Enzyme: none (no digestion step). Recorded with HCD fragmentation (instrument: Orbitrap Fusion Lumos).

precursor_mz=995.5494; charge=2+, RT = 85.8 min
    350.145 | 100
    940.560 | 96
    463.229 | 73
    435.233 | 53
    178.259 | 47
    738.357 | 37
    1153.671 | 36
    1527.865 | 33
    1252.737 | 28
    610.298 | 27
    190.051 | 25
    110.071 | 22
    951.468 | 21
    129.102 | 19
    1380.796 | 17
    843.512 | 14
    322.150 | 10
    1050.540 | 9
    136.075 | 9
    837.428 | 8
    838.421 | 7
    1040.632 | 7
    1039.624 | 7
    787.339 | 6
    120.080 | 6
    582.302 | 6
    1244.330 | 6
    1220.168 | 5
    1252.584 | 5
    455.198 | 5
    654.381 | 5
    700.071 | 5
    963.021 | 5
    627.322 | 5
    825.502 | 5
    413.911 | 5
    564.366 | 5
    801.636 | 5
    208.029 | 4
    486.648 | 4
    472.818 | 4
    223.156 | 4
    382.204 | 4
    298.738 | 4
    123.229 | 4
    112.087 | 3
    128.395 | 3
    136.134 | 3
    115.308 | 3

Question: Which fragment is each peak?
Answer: 843.512 [y7], 940.560 [y8 +P], 1039.624 [y9 +V], 1153.671 [y10 +N], 1252.737 [y11 +V], 1380.796 [y12 +Q], 1527.865 [y13 +F], 350.145 [b3 +(-17.03)-QTH], 463.229 [b4 +I], 610.298 [b5 +F], 738.357 [b6 +Q], 837.428 [b7 +V], 951.468 [b8 +N], 1050.540 [b9 +V], 322.150 [a3], 435.233 [a4], 582.302 [a5], 110.071 [immonium H], 112.087 [immonium R-NH3], 120.080 [immonium F], 136.075 [immonium Y], 1040.632 [y9 isotope]

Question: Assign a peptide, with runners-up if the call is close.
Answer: (-17.03)-QTHIFQVNVPPVIRVYP - firm, 99%

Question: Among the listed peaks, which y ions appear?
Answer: y7, y8, y9, y10, y11, y12 and y13.

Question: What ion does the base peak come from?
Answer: The ion at m/z 350.145 is b3, corresponding to the first 3 residues (QTH), charge 1+.

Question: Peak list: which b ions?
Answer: b3, b4, b5, b6, b7, b8 and b9.